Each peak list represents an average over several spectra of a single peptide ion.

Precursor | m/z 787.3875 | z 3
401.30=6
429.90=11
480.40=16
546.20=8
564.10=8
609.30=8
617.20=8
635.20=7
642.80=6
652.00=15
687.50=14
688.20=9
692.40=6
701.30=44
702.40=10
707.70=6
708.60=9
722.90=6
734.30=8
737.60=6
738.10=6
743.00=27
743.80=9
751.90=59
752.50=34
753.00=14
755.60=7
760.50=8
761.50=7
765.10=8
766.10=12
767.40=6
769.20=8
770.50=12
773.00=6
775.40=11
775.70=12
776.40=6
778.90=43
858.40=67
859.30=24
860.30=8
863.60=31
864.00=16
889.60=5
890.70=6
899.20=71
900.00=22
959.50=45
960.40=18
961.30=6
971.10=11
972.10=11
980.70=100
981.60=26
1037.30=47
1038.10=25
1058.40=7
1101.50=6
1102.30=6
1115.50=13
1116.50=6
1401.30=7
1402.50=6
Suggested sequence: TGELYAYM(ox)HYGVTPDLLTTAK
Posterior probability: 99%
Chemical formula: C107H162N24O34S
Theoretical neutral mass: 2359.1406 Da
Intensity explained: 62%
Backbone bonds with an ion: 11 of 20
Source protein: Succinylornithine transaminase (astC, P77581)
Order not fixed by the main ion series: T1-G2, Y7-M8, H9-Y10, P14-L17, T18-K21
Identified fragments: {"858.40": "y8", "429.90": "y8^2", "959.50": "y9 +T", "480.40": "y9^2", "1058.40": "y10 +V", "1115.50": "y11 +G", "708.60": "y13^2 +HY", "863.60": "y15^2 +YM(ox)", "899.20": "y16^2 +A", "980.70": "y17^2 +Y", "1037.30": "y18^2 +L", "1101.50": "y19^2 +E", "401.30": "b4", "564.10": "b5 +Y", "635.20": "b6 +A", "652.00": "b11^2", "701.30": "b12^2 +V", "751.90": "b13^2 +T", "971.10": "b17^2", "773.00": "y14-H2O^2", "546.20": "b5-H2O", "617.20": "b6-H2O", "642.80": "b11-H2O^2", "692.40": "b12-H2O^2", "743.00": "b13-H2O^2", "859.30": "y8 isotope", "960.40": "y9 isotope", "1116.50": "y11 isotope"}

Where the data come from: Organism of origin: Escherichia coli. The peptide ions were fragmented by CID. MS2 resolution: low (0.5 m/z tolerance).